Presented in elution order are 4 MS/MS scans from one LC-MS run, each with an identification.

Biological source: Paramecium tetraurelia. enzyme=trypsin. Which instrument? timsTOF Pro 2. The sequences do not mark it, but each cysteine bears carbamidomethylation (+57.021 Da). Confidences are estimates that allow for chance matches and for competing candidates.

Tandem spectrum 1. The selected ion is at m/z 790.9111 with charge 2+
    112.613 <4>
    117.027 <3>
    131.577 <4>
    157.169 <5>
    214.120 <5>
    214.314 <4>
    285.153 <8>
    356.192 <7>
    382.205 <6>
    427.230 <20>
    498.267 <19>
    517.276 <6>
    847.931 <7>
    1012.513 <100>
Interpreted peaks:
ion	m/z
y_7	517.28
y_14	1012.51
b_3 +AAA	214.12
b_4 +A	285.15
b_5 +A	356.19
b_6 +A	427.23
b_7 +A	498.27
Proposed peptide: AAAAAAAAPAGGAAAGGAAGGK
Est. probability: 0.90

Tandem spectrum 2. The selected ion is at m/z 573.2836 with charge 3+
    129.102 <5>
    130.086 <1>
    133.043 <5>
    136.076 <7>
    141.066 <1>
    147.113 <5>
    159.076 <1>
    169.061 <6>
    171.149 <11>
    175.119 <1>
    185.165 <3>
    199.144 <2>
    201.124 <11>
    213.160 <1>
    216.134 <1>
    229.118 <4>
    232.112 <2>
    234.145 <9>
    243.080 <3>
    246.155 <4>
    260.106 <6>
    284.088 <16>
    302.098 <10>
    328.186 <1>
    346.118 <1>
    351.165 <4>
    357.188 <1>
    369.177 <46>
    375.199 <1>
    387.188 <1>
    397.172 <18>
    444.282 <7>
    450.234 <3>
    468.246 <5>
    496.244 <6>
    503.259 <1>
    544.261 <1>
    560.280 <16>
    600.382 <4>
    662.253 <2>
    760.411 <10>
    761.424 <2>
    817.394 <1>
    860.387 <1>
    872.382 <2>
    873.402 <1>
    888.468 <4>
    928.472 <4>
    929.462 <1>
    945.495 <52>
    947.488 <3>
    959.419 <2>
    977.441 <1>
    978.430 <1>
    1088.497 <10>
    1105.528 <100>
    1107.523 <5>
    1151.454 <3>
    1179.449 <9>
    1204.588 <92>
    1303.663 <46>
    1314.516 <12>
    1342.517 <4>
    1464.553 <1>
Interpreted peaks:
ion	m/z
y_1 +K	147.11
y_2 +S	234.15
y_4 +PL	444.28
y_5 +R	600.38
y_6 +C	760.41
y_7 +Q	888.47
y_8 +G	945.50
y_9 +C	1105.53
y_10 +V	1204.59
y_11 +V	1303.66
b_3 +EGD	302.10
y_1-H2O	129.10
y_1-NH3	130.09
y_2-H2O	216.13
y_8-NH3	928.47
y_9-NH3	1088.50
y_9-H2O 2+	544.26
b_2-H2O	169.06
b_3-H2O	284.09
b_4-H2O	397.17
b_5-H2O	496.24
a_2	159.08
internal VV-CO	171.15
internal IV-CO	185.17
internal VV	199.14
internal LS	201.12
internal IV	213.16
internal DI	229.12
internal VC-CO	232.11
internal VC	260.11
internal DIV	328.19
internal CGQ	346.12
immonium C(cam)	133.04
Proposed peptide: EGDIVVCGQCRPLSK
Est. probability: 0.99

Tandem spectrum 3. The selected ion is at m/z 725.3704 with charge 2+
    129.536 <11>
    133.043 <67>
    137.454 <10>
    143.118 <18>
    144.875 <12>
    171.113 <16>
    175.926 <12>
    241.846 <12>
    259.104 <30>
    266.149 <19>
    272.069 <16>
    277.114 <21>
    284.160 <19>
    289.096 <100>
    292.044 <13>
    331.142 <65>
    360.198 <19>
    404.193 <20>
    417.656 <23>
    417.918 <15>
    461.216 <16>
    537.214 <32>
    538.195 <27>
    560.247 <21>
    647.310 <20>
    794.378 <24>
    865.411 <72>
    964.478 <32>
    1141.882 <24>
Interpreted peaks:
ion	m/z
y_3 +GQR	360.20
y_6 +TAD	647.31
y_7 +F	794.38
y_8 +A	865.41
y_9 +V	964.48
internal PSV-H2O	266.15
internal PSV	284.16
Proposed peptide: TTPSVVAFTADGQR
Est. probability: 0.90

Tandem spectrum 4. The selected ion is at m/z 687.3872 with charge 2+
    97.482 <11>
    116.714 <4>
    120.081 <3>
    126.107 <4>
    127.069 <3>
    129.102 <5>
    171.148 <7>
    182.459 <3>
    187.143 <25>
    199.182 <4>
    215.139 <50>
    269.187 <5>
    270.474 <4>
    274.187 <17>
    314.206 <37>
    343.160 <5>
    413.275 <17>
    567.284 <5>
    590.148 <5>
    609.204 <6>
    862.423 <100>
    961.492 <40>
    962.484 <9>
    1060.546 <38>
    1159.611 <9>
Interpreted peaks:
ion	m/z
y_2 +VR	274.19
y_8	862.42
y_9 +V	961.49
y_10 +V	1060.55
b_2 +TL	215.14
b_3 +V	314.21
b_4 +V	413.28
a_2	187.14
Proposed peptide: TLVVVGTVTDDVR
Est. probability: 0.90